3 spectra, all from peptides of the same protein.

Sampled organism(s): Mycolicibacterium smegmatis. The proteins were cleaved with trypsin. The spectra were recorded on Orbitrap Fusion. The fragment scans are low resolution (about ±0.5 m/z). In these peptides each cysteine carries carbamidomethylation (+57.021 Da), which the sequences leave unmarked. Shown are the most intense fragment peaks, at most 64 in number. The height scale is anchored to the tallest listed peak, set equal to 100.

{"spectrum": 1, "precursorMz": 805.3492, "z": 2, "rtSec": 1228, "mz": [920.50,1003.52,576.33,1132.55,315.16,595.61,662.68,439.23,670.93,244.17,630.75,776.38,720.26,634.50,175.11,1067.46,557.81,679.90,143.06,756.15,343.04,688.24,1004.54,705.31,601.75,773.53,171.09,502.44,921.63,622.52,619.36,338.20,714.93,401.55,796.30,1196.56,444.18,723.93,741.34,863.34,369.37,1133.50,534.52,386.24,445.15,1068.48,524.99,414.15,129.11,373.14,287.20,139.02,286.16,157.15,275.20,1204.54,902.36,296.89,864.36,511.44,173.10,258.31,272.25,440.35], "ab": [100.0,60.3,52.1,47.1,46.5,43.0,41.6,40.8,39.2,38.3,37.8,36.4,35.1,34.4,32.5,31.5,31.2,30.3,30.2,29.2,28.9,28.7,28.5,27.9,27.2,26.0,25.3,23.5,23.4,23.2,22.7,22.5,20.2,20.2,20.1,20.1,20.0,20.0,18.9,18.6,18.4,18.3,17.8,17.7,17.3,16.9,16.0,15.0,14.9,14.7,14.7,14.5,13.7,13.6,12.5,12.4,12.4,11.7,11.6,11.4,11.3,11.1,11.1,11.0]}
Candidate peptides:
#1 VADGAEM[Oxidation]GSAEHTYR (99%)
Peak annotations:
| m/z | ion |
|---|---|
| 175.11 | y1 |
| 338.20 | y2 |
| 439.23 | y3 |
| 576.33 | y4 |
| 705.31 | y5 |
| 776.38 | y6 |
| 863.34 | y7 |
| 920.50 | y8 |
| 1067.46 | y9 |
| 534.52 | y9^2 |
| 1196.56 | y10 |
| 634.50 | y11^2 |
| 662.68 | y12^2 |
| 720.26 | y13^2 |
| 171.09 | b2 |
| 286.16 | b3 |
| 343.04 | b4 |
| 414.15 | b5 |
| 157.15 | y1-18 |
| 902.36 | y8-18 |
| 143.06 | a2 |
| 315.16 | a4 |
| 386.24 | a5 |
| 796.30 | prec-18^2 |
| 440.35 | y3 13C |
| 864.36 | y7 13C |
| 921.63 | y8 13C |
| 1068.48 | y9 13C |

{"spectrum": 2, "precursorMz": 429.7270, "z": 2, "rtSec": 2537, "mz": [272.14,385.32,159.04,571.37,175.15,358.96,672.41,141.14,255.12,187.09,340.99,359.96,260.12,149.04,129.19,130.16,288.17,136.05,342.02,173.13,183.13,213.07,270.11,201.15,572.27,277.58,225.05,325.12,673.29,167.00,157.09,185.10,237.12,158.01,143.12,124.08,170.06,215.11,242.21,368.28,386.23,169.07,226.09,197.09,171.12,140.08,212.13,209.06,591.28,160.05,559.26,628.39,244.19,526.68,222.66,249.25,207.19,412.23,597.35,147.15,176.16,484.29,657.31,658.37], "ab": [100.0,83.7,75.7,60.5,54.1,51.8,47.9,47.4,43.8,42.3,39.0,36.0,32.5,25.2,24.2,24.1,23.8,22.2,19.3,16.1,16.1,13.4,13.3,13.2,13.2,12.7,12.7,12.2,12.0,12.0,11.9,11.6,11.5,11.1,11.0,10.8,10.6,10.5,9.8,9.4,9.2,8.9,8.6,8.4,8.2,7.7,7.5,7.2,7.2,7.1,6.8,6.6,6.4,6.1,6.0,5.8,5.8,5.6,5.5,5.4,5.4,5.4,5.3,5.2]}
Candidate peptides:
#1 GETWLPR (99%)
Peak annotations:
| m/z | ion |
|---|---|
| 175.15 | y1 |
| 272.14 | y2 |
| 385.32 | y3 |
| 571.37 | y4 |
| 672.41 | y5 |
| 187.09 | b2 |
| 288.17 | b3 |
| 157.09 | y1-18 |
| 368.28 | y3-17 |
| 169.07 | b2-18 |
| 270.11 | b3-18 |
| 260.12 | a3 |
| 386.23 | y3 13C |
| 572.27 | y4 13C |
| 673.29 | y5 13C |

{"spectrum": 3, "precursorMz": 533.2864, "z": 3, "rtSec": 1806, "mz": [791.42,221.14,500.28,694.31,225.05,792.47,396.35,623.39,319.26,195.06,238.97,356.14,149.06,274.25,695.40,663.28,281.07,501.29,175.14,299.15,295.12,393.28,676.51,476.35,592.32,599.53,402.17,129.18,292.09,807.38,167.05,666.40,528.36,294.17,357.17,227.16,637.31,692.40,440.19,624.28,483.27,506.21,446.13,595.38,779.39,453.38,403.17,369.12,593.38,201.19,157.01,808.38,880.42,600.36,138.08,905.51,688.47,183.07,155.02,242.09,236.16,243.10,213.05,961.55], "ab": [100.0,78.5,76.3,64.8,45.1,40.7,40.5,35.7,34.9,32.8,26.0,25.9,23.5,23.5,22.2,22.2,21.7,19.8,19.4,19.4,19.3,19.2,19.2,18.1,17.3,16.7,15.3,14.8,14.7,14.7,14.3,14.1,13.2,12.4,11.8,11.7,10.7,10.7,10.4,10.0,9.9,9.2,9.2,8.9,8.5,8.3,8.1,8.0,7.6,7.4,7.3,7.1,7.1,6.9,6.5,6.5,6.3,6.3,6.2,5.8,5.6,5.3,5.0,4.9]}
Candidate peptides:
#1 HGVVTEALPGHPEVR (99%)
Peak annotations:
| m/z | ion |
|---|---|
| 175.14 | y1 |
| 274.25 | y2 |
| 500.28 | y4 |
| 637.31 | y5 |
| 319.26 | y5^2 |
| 791.42 | y7 |
| 396.35 | y7^2 |
| 369.12 | y10^3 |
| 195.06 | b2 |
| 294.17 | b3 |
| 393.28 | b4 |
| 623.39 | b6 |
| 807.38 | b8 |
| 961.55 | b10 |
| 483.27 | y4-17 |
| 476.35 | b5-18 |
| 167.05 | a2 |
| 694.31 | y6 or b7 |
| 501.29 | y4 13C |
| 624.28 | b6 13C |
| 792.47 | y7 13C |
| 808.38 | b8 13C |

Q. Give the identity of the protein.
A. Ribulokinase (MSMEI_1673, I7F995).

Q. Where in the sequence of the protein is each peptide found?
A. VADGAEMGSAEHTYR (27-41), HGVVTEALPGHPEVR (42-56), GETWLPR (150-156).

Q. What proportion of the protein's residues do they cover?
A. Out of 563 residues, 37; that is 7%.